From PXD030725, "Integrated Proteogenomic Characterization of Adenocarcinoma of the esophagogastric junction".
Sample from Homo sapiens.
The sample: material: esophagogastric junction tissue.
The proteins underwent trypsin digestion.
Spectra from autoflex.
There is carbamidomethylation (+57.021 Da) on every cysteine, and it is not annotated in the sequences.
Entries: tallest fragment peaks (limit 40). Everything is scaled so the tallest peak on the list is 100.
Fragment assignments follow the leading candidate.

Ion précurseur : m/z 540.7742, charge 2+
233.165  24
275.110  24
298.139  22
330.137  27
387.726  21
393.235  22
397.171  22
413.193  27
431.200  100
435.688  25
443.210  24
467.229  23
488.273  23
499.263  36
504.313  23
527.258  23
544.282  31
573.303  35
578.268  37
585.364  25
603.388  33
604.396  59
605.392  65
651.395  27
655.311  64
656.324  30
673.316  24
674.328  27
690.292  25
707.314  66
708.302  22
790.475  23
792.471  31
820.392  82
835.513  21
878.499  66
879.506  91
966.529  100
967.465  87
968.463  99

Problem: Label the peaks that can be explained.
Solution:
mz,ion
431.200,y3
578.268,y4
707.314,y5
820.392,y6
967.465,y7
413.193,y3-H2O
690.292,y5-NH3
233.165,a2
527.258,int(LEFH)
968.463,y7 iso1

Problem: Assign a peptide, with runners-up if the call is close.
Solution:
- IFLEFHQF 99%

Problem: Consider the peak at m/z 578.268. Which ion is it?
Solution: The m/z 578.268 peak is y4, meaning the last 4 residues (FHQF), charge 1+.

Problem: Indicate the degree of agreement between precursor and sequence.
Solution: The calculated m/z is 540.7793, so the error is -9.4 ppm.

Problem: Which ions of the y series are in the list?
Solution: y3, y4, y5, y6 and y7.

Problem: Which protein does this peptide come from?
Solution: Rho guanine nucleotide exchange factor 12 (ARHGEF12, Q9NZN5), residues 421 to 428.